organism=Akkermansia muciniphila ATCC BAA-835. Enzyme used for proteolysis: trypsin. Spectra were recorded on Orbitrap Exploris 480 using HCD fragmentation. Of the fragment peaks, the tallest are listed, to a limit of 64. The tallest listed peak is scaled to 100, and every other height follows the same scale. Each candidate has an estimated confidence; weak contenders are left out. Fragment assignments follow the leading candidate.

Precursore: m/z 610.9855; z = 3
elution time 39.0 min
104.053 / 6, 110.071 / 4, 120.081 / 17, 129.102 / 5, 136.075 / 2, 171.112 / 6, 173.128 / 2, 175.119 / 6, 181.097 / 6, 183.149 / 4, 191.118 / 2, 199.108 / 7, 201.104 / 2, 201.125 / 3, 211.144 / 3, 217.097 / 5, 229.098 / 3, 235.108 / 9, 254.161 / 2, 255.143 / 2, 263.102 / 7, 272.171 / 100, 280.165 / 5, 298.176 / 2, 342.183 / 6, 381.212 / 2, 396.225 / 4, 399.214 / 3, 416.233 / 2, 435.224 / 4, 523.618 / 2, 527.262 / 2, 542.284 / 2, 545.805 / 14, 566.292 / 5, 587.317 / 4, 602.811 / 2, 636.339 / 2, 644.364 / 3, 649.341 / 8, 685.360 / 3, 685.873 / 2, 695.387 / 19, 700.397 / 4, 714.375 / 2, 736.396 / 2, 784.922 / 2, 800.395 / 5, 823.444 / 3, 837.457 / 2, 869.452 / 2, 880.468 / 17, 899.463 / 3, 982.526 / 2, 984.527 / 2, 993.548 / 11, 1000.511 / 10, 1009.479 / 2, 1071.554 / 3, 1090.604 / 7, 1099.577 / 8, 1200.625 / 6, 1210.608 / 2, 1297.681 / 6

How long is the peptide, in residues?
Residues: 16.

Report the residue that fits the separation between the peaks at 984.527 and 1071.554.
The distance between the peaks is 87.027, which fits the residue mass of serine (S), 87.032.

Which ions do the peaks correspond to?
ion	m/z
y1 +R	175.119
y2 +P	272.171
y5 +TVD	587.317
y6 +L	700.397
y7 +H	837.457
y8 +F	984.527
y9 +S	1071.554
y11(2+) +TV	636.339
y12(2+) +V	685.873
y13(2+) +T	736.396
y14(2+) +P	784.922
y14(3+)	523.618
b2 +FD	263.102
y2-18	254.161
y2-17	255.143
a2	235.108
internal-PT-28	171.112
internal-TV-28	173.128
internal-PT-18	181.097
internal-PT	199.108
internal-TV	201.125
internal-PTV-18	280.165
internal-PTV	298.176
internal-TVSF	435.224
Imm-H	110.071
Imm-F	120.081

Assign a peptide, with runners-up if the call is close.
FDPTVTVSFHLTVDPR
Certainty: firm